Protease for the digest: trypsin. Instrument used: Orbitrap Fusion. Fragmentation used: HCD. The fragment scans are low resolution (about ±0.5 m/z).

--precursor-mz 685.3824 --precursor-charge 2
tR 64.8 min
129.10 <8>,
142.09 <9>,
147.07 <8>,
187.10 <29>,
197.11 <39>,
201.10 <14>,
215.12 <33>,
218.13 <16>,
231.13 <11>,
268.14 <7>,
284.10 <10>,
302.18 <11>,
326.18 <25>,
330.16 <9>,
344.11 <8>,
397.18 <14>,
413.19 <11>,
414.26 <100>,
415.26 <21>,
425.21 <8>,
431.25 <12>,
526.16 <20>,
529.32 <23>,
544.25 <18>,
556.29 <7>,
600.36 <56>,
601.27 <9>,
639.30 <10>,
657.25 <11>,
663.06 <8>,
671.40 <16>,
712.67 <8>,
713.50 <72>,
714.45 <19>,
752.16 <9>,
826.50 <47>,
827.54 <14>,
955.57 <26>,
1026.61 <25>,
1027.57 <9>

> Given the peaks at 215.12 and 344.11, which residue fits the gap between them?
The residue matching the gap of 128.99 is glutamate (E), residue mass 129.04.

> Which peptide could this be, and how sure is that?
LTEAEILADPVAK - confident, 99%

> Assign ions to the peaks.
129.10 y1-H2O; 147.07 y1; 187.10 a2; 197.11 b2-H2O; 201.10 y2-NH3; 215.12 b2; 218.13 y2; 326.18 b3-H2O; 344.11 b3; 397.18 b4-H2O; 414.26 y4; 415.26 b4; 529.32 y5; 544.25 b5; 600.36 y6; 601.27 y6 M+1; 639.30 b6-H2O; 657.25 b6; 713.50 y7; 714.45 y7 M+1; 826.50 y8; 827.54 y8 M+1; 955.57 y9; 1026.61 y10; 1027.57 y10 M+1

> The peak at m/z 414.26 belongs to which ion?
m/z 414.26 corresponds to y4, i.e. the last 4 residues (PVAK), charge 1+.

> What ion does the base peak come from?
The signal at m/z 414.26 corresponds to y4, namely the last 4 residues (PVAK), charge 1+.

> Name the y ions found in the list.
y1, y2, y4, y5, y6, y7, y8, y9 and y10.